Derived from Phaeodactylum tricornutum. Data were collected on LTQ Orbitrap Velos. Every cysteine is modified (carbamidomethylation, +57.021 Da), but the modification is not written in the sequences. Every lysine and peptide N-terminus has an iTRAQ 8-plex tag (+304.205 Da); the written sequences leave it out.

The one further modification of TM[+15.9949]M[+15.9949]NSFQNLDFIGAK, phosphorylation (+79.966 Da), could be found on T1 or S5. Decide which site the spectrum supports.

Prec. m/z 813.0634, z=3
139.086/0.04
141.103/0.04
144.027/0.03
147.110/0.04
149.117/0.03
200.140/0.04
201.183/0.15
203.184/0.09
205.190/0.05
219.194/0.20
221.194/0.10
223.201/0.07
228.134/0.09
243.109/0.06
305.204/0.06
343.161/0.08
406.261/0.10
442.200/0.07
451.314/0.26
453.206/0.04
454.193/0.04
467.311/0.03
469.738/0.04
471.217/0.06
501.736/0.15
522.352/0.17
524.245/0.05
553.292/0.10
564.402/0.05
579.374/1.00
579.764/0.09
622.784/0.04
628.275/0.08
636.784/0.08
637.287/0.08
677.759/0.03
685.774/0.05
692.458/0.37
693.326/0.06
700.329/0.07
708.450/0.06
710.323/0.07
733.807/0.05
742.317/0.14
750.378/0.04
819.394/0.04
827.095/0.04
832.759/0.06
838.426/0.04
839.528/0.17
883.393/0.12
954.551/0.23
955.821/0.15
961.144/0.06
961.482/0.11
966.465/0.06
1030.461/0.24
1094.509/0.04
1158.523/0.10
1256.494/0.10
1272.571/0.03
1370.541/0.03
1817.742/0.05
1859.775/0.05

The modification is assigned to S5: TM[+15.9949]M[+15.9949]NS[+79.9663]FQNLDFIGAK. b1 at 406.261, b2 at 553.292 and b3 at 700.329 can be matched with the modification on S5, but not with it on T1.

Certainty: very high
Marked peaks: int NL-CO (200.140); int NL (228.134); int QN (243.109); int NLD (343.161); b1 (406.261); y1 (451.314); int QNLD (471.217); y2 (522.352); b2 (553.292); y3 (579.374); y4 (692.458); b3 (700.329); b4-CH4SO (750.378); y5 (839.528); b5-H3PO4 (883.393); y6 (954.551); b6-H3PO4 (1030.461); b7-H3PO4 (1158.523); b7 (1256.494); b8-H3PO4 (1272.571); b8 (1370.541)